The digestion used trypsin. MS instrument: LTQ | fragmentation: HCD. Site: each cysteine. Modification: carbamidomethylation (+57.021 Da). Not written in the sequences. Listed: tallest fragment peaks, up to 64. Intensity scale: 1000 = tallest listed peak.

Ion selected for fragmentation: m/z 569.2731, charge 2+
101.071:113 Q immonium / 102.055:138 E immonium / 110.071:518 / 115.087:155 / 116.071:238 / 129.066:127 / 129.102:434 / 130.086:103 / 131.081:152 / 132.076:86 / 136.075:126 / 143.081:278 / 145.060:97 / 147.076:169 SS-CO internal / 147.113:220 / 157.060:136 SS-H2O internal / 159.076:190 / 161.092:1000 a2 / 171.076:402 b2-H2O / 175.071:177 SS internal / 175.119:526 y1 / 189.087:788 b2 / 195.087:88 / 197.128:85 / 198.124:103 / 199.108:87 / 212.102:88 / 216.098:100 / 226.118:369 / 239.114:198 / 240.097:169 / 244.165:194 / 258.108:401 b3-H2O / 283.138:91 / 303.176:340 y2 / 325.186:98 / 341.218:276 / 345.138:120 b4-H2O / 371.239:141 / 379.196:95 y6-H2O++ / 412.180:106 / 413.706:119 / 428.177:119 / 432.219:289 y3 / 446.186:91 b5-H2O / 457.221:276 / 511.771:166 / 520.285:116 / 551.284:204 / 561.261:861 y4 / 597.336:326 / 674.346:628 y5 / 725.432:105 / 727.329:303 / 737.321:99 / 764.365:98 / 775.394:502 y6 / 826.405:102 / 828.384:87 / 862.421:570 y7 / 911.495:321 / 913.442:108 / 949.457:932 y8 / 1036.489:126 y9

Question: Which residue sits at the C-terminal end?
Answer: Arginine (R)

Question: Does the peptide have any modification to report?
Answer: No.

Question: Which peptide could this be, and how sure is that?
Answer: TSSSTIEEQR
Certainty: very high, 99%
Lower-ranked matches: none

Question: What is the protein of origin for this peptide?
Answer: Phosphoglucan, water dikinase, chloroplastic (GWD3, Q6ZY51), residues 55 to 64; the same sequence is also encoded elsewhere (other genes: 4).

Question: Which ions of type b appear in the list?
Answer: b2.